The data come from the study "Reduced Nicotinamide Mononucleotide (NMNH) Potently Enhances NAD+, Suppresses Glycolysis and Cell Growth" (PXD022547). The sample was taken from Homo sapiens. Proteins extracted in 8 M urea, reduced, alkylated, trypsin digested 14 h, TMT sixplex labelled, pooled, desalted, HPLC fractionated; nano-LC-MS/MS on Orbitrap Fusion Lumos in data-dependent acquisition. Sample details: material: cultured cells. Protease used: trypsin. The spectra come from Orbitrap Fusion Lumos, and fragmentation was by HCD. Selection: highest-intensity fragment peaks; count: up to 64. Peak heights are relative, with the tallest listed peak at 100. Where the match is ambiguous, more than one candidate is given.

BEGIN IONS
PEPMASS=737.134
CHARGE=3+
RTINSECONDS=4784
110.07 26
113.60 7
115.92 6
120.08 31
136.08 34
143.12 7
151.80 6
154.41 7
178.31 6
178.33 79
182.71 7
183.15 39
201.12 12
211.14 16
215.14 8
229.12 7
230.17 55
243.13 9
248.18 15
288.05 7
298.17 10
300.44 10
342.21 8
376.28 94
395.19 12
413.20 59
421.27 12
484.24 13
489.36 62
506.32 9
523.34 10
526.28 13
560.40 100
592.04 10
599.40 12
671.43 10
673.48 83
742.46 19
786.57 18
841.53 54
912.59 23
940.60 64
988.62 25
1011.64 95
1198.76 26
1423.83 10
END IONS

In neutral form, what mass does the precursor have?
It is 2208.380 Da, since (m/z − 1.00728) × 3 gives that value.

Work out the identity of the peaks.
376.28,y1 +K[TMT6plex]
489.36,y2 +I
560.40,y3 +A
673.48,y4 +I
786.57,y5 +I
988.62,y7 +SD
1198.76,y9 +PI
599.40,b4
841.53,b6 +LE
421.27,b6^2
940.60,b7 +V
1011.64,b8 +A
1423.83,b12
143.12,a2
183.15,internal PI-CO
201.12,internal IS
211.14,internal PI
229.12,internal EV
298.17,internal PIS
413.20,internal PISD
671.43,internal AK[TMT6plex]LE
230.17,whole tag

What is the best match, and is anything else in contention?
VAAK[TMT6plex]LEVAPISDIIAIK[TMT6plex]
Match confidence: 99%

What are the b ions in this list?
b4, b6, b7, b8 and b12.

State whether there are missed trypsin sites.
1 skipped, after K4.

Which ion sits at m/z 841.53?
The ion at m/z 841.53 is b6, corresponding to the first 6 residues (VAAKLE), charge 1+.

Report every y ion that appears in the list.
y1, y2, y3, y4, y5, y7 and y9.